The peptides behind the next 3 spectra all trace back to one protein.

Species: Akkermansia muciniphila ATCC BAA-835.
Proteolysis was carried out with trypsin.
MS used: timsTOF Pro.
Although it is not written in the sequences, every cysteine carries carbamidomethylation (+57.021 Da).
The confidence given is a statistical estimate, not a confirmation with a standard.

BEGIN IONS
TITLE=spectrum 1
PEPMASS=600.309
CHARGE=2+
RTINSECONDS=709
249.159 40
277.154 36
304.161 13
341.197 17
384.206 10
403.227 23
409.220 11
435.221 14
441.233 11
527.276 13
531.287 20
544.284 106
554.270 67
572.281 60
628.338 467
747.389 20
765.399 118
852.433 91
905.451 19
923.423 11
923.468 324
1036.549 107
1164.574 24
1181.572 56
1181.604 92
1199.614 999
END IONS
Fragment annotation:
m/z 304.161: y2
m/z 403.227: y3
m/z 531.287: y4
m/z 628.338: y5
m/z 765.399: y6
m/z 852.433: y7
m/z 923.468: y8
m/z 1036.549: y9
m/z 277.154: b2
m/z 435.221: b4
m/z 572.281: b5
m/z 747.389: y6-18
m/z 905.451: y8-18
m/z 554.270: b5-18
m/z 249.159: a2
m/z 544.284: a5
m/z 1199.614: precursor
m/z 409.220: internal LASH
Assignment: YLASHPQVER
Est. probability: 0.99

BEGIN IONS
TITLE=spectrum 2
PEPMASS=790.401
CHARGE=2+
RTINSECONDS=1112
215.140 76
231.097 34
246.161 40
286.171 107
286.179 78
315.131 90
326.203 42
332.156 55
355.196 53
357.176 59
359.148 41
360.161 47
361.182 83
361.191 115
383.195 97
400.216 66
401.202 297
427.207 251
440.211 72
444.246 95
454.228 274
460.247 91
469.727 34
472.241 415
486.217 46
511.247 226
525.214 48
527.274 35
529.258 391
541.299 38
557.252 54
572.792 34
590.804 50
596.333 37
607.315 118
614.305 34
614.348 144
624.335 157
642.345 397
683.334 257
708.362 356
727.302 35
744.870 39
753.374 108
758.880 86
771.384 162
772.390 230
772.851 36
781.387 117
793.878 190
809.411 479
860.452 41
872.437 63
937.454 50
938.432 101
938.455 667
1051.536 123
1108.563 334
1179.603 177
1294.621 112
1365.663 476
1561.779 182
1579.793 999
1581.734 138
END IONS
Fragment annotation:
m/z 361.182: y3
m/z 460.247: y4
m/z 607.315: y5
m/z 708.362: y6
m/z 809.411: y7
m/z 938.455: y8
m/z 469.727: y8(2+)
m/z 1051.536: y9
m/z 1108.563: y10
m/z 1179.603: y11
m/z 1294.621: y12
m/z 1365.663: y13
m/z 683.334: y13(2+)
m/z 215.140: b2
m/z 286.179: b3
m/z 401.202: b4
m/z 472.241: b5
m/z 529.258: b6
m/z 642.345: b7
m/z 771.384: b8
m/z 872.437: b9
m/z 383.195: b4-18
m/z 454.228: b5-18
m/z 511.247: b6-18
m/z 624.335: b7-18
m/z 753.374: b8-18
m/z 444.246: a5
m/z 614.348: a7
m/z 781.387: precursor-18(2+)
m/z 1579.793: precursor
m/z 231.097: internal ET
m/z 315.131: internal ADAG
m/z 357.176: internal DAGI
Assignment: TLADAGIETTFVDAR
Est. probability: 0.99

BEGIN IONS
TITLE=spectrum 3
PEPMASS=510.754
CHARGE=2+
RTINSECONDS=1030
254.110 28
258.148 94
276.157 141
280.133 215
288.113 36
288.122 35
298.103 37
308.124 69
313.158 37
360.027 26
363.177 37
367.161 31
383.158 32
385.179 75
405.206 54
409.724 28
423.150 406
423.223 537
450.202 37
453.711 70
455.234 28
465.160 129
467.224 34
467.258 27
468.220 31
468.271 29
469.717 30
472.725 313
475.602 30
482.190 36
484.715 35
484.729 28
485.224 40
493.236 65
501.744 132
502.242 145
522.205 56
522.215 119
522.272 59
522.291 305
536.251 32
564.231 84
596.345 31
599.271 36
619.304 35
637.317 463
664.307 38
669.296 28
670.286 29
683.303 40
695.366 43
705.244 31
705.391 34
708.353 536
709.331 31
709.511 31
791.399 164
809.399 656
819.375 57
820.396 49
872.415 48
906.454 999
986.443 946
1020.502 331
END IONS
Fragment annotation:
m/z 276.157: y2
m/z 423.223: y3
m/z 522.291: y4
m/z 637.317: y5
m/z 708.353: y6
m/z 809.399: y7
m/z 405.206: y7(2+)
m/z 906.454: y8
m/z 258.148: y2-18
m/z 619.304: y5-18
m/z 791.399: y7-18
m/z 367.161: b4-17
m/z 482.190: b5-17
m/z 501.744: precursor-18(2+)
m/z 502.242: precursor-17(2+)
m/z 1020.502: precursor
Assignment: NPTADVFEK
Est. probability: 0.99

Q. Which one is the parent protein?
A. O-acetylhomoserine/O-acetylserine sulfhydrylase (Amuc_2013, B2UP52).

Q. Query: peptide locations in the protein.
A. NPTADVFEK (62-70), TLADAGIETTFVDAR (122-136), YLASHPQVER (308-317).

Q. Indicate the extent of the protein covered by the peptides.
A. They account for 34 of the protein's 428 residues (8%).